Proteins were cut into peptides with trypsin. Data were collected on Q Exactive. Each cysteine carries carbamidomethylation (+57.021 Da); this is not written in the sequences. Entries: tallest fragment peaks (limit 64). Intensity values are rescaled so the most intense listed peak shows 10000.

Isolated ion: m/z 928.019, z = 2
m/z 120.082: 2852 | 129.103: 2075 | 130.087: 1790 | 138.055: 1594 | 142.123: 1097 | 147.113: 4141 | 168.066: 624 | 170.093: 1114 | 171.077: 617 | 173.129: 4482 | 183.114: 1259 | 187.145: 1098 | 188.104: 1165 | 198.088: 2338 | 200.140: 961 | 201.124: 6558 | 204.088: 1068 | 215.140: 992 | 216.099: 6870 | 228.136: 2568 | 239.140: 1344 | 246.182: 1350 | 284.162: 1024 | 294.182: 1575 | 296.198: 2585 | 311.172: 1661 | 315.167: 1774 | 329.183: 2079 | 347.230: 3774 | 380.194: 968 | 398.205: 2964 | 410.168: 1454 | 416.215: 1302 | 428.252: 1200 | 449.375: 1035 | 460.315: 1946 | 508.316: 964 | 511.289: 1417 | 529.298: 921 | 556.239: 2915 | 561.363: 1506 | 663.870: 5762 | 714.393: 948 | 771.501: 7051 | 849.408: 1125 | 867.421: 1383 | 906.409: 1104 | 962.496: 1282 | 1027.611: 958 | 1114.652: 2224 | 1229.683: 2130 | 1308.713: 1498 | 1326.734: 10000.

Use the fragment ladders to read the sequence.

The precursor ion (m/z 928.019, charge 2+) has a neutral mass of 1854.023 Da.

The y series is read from the C-terminus and starts from water plus a proton (19.018):
y1 147.113: +128.095 = K
y2 246.182: +99.069 = V
y3 347.230: +101.048 = T
y4 460.315: +113.085 = L/I
y5 561.363: +101.048 = T
y7 771.501: +210.138 = possibly L/I + P (order not shown)
y9 1027.611: +256.110 = maybe Q + Q
y10 1114.652: +87.041 = S
y11 1229.683: +115.031 = maybe D
y12 1326.734: +97.051 = P
Delta mass, final y ion to intact peptide (MH+): 528.30 = a stretch that the mass alone does not identify

Series: b; read from: N-terminus; start: a proton (1.007):
b2 201.124: +200.117 = possibly L/I + S, or T + V (order not shown)
b4 428.252: +227.128 = possibly A + R, or L/I + N, or Q + V (order not shown)
b5 529.298: +101.046 = T

Sequence with mass gaps: {200.117}{227.128}TP{115.031}S{256.110}{210.138}TLTVK. Each L may be isoleucine.

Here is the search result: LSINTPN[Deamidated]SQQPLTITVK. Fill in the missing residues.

200.117: LS, 200.116 by calculation
227.128: IN, 227.127 by calculation
115.031: N[Deamidated], 115.027 by calculation
256.110: QQ, 256.117 by calculation
210.138: PL, 210.137 by calculation
Whole peptide: calculated 1854.010 Da, measured 1854.023.

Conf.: confident
Matched peaks: y1 147.113, y2 246.182, y3 347.230, y4 460.315, y5 561.363, y7 771.501, y9 1027.611, y10 1114.652, y11 1229.683, y12 1326.734, y12^2 663.870, y13^2 714.393, b2 201.124, b4 428.252, b5 529.298, y1-H2O 129.103, y1-NH3 130.087, y12-H2O 1308.713, b2-H2O 183.114, b3-H2O 296.198, b5-H2O 511.289, a2 173.129, internal LT-CO 187.145, internal NT-CO 188.104, internal NT-H2O 198.088, internal IN-CO 200.140, internal LT 215.140, internal NT 216.099, internal IN 228.136, internal INT-H2O 311.172, internal SIN 315.167, internal INT 329.183, internal SINT 416.215, internal PN[Deamidated]SQQ 556.239